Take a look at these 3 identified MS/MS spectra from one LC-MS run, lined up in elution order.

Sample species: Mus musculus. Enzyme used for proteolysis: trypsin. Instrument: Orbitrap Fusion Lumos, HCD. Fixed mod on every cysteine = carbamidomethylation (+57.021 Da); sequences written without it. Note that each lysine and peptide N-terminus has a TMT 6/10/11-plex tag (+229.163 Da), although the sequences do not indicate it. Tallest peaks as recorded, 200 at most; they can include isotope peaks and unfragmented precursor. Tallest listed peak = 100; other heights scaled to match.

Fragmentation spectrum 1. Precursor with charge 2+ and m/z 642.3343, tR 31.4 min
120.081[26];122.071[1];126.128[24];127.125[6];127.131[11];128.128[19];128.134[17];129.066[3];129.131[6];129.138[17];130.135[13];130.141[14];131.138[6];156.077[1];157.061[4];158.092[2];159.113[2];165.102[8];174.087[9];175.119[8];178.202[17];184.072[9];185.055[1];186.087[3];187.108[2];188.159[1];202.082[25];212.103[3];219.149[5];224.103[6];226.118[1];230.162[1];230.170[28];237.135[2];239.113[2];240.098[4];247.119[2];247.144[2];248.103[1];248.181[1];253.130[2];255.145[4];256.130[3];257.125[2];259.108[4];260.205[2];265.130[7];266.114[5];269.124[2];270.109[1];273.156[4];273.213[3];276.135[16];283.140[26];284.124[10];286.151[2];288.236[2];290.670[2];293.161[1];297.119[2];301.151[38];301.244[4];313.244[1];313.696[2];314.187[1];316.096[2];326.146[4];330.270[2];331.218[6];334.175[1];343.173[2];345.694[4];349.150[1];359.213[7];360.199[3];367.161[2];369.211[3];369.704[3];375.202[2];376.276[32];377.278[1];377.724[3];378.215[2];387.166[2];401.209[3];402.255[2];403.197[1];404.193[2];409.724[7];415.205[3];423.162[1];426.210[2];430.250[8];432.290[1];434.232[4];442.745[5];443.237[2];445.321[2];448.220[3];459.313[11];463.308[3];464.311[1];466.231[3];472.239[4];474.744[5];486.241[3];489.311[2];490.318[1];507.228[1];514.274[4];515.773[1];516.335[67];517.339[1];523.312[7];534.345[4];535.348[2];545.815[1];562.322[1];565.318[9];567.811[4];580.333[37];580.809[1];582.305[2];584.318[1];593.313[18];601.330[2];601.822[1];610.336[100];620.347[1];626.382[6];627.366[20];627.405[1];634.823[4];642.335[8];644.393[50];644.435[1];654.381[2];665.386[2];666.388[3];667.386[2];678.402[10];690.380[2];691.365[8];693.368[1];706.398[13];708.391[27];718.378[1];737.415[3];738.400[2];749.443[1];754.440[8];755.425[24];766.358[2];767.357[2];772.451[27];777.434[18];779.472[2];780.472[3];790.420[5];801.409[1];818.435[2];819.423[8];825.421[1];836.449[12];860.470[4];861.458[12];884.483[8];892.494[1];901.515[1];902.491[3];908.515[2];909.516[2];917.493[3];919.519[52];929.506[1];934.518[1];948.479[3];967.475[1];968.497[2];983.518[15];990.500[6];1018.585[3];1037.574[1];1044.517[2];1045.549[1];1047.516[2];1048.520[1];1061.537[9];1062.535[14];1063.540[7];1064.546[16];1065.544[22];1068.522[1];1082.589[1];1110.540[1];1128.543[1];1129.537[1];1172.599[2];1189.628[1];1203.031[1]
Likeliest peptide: EAYIAM[+15.9949]GQR
Conf.: high, 90%
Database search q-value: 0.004
Assigned peaks:
126.13  tag reporter
127.13  tag reporter
127.13  tag reporter
128.13  tag reporter
128.13  tag reporter
129.13  tag reporter
129.14  tag reporter
130.14  tag reporter
130.14  tag reporter
131.14  tag reporter
158.09  y(1)-NH3+
175.12  y(1)+
230.17  tag ion
286.15  y(2)-NH3+
331.22  a(1)+
343.17  y(3)-NH3+
359.21  b(1)+
360.20  y(3)+
402.26  a(2)+
430.25  b(2)+
443.24  y(4)-CH4SO+
514.27  y(5)-CH4SO+
565.32  a(3)+
593.31  b(3)+
610.34  precursor-CH4SO++
642.34  precursor++
678.40  a(4)+
706.40  b(4)+
749.44  a(5)+
777.43  b(5)+
790.42  y(7)-CH4SO+
860.47  b(6)-CH4SO+
861.46  y(8)-CH4SO+
917.49  b(7)-CH4SO+
1045.55  b(8)-CH4SO+

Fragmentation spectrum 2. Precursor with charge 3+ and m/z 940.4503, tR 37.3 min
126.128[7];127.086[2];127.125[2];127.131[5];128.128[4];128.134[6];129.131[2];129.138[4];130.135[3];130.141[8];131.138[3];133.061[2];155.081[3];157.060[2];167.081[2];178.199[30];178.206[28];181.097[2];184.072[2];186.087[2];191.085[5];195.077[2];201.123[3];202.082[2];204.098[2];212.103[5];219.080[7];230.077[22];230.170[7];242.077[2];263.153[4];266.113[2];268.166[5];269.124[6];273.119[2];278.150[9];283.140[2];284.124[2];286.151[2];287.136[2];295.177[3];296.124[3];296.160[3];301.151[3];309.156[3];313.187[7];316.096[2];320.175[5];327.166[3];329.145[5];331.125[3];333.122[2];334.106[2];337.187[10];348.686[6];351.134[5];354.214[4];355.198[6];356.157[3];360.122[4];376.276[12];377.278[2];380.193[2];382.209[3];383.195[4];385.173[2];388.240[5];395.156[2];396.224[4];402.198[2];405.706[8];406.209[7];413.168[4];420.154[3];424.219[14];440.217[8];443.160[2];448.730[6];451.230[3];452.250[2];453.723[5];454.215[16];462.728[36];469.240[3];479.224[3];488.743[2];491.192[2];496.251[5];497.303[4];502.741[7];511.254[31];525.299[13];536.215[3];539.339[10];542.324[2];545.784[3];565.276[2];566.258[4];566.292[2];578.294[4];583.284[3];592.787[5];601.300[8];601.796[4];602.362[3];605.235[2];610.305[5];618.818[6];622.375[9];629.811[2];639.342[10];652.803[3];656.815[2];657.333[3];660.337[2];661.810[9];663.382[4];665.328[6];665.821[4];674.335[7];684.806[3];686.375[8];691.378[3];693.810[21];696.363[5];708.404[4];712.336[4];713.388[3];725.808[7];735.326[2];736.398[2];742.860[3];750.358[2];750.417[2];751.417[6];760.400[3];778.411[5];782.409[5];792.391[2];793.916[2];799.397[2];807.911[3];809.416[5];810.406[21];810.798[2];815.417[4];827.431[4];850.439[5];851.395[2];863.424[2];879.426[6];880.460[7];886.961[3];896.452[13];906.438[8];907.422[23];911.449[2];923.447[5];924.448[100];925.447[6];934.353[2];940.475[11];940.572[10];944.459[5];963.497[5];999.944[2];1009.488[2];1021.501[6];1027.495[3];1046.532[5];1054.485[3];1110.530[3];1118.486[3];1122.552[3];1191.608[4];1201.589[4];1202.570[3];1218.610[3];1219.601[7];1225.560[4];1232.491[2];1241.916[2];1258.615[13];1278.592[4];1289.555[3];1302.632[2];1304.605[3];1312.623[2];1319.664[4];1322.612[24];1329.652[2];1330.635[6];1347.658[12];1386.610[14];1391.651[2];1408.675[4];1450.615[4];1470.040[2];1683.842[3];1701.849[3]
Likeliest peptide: GTHNGNNPPTQPGLSPNGLNSGQM[+15.9949]AN
Conf.: high, 90%
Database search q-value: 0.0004
Assigned peaks:
126.13  tag reporter
127.09  int PG-CO
127.13  tag reporter
127.13  tag reporter
128.13  tag reporter
128.13  tag reporter
129.13  tag reporter
129.14  tag reporter
130.14  tag reporter
130.14  tag reporter
131.14  tag reporter
133.06  y(1)+
155.08  int PG
184.07  int NS-H2O
186.09  y(2)-H2O+
191.09  int M[+15.9949]A-CO
201.12  int LS
202.08  int NS
204.10  y(2)+
212.10  int NP
219.08  int M[+15.9949]A
230.17  tag ion
263.15  b(3)++
268.17  int PGL
269.12  int PNG
273.12  int SGQ
278.15  int PPT-H2O
283.14  int QPG
287.14  y(3)-CH4SO+
296.16  int PPT
309.16  int NPP
320.18  b(4)++
327.17  int PTQ
333.12  y(3)-H2O+
334.11  y(3)-NH3+
348.69  b(5)++
351.13  y(3)+
355.20  int PGLS
356.16  int SPNG
382.21  int PNGL
388.24  b(2)+
396.22  int QPGL
405.71  b(6)++
406.21  b(6)++ 13C
420.15  int SGQM[+15.9949]
424.22  int PPTQ
452.25  int PGLSP
453.72  b(7)-H2O++
454.22  b(7)-NH3++
462.73  b(7)++
496.25  int PNGLN
497.30  a(3)+
502.74  b(8)-NH3++
511.25  b(8)++
525.30  b(3)+
536.22  y(5)+
566.29  int PGLSPN
578.29  int PPTQPG
583.28  int PNGLNS
601.30  b(10)-H2O++
601.80  b(10)-H2O++ 13C
605.24  y(6)-H2O+
610.31  b(10)++
639.34  b(4)+
665.33  b(11)-H2O++
665.82  b(11)-NH3++
674.34  b(11)++
696.36  b(5)+
742.86  b(13)-NH3++
782.41  a(6)+
792.39  b(6)-H2O+
799.40  b(14)-NH3++
807.91  b(14)++
810.41  b(6)+
896.45  a(7)+
906.44  b(7)-H2O+
907.42  b(7)-NH3+
924.45  b(7)+
925.45  b(7)+ 13C
1021.50  b(8)+
1054.49  y(11)-CH4SO+
1118.49  y(11)+
1191.61  a(10)+
1201.59  b(10)-H2O+
1202.57  b(10)-NH3+
1219.60  b(10)+
1319.66  a(11)+
1329.65  b(11)-H2O+
1330.64  b(11)-NH3+
1347.66  b(11)+
1408.68  y(15)-CH4SO+
1683.84  b(15)-H2O+
1701.85  b(15)+

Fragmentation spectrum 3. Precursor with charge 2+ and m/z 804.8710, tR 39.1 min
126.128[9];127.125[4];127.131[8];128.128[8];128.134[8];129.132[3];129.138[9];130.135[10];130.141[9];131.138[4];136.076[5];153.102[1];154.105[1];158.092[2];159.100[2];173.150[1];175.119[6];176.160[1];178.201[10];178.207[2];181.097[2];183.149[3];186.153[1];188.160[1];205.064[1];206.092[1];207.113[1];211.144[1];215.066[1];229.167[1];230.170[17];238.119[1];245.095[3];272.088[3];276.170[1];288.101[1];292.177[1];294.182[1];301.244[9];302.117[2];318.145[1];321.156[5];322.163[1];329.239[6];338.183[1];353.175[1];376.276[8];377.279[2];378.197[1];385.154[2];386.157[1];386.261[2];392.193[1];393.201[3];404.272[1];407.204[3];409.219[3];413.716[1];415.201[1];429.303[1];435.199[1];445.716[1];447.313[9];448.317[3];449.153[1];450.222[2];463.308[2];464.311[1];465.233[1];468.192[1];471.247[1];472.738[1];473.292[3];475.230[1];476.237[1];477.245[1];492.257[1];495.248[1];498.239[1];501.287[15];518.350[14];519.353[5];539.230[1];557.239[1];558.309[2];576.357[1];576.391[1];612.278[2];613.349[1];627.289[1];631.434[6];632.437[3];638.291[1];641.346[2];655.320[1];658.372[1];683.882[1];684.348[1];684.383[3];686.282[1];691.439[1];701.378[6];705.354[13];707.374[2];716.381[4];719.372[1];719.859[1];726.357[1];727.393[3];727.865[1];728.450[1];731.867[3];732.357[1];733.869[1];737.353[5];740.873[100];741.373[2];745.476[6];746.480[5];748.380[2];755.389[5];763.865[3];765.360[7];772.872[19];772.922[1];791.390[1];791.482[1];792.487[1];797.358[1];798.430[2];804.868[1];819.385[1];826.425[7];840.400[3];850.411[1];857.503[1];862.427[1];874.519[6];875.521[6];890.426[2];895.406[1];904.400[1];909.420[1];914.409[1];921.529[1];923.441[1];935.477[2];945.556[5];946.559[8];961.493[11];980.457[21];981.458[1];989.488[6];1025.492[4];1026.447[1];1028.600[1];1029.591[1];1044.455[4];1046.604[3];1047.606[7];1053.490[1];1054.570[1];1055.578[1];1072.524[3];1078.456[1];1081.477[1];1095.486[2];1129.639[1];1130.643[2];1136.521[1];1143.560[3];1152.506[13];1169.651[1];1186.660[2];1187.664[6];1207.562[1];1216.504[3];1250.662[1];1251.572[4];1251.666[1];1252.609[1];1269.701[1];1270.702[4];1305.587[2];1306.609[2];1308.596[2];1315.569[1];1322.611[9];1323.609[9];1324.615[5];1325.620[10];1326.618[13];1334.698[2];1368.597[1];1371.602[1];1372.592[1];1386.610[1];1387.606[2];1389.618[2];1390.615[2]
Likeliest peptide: VGDGM[+15.9949]NAYM[+15.9949]AYR
Conf.: high, 90%
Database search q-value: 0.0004
Assigned peaks:
126.13  tag reporter
127.13  tag reporter
127.13  tag reporter
128.13  tag reporter
128.13  tag reporter
129.13  tag reporter
129.14  tag reporter
130.14  tag reporter
130.14  tag reporter
131.14  tag reporter
136.08  imm. Y
158.09  y(1)-NH3+
175.12  y(1)+
230.17  tag ion
301.24  a(1)+
321.16  y(2)-NH3+
329.24  b(1)+
338.18  y(2)+
386.26  b(2)+
392.19  y(3)-NH3+
409.22  y(3)+
473.29  a(3)+
492.26  y(4)-CH4SO+
501.29  b(3)+
539.23  y(4)-NH3+
558.31  b(4)+
641.35  b(5)-CH4SO+
655.32  y(5)-CH4SO+
726.36  y(6)-CH4SO+
755.39  b(6)-CH4SO+
772.87  precursor-CH4SO++
791.39  a(6)+
804.87  precursor++
819.39  b(6)+
826.43  b(7)-CH4SO+
840.40  y(7)-CH4SO+
862.43  a(7)+
890.43  b(7)+
904.40  y(7)+
989.49  b(8)-CH4SO+
1025.49  a(8)+
1044.46  y(9)-CH4SO+
1053.49  b(8)+
1136.52  b(9)-CH4SO+
1207.56  b(10)-CH4SO+
1216.50  y(11)-CH4SO+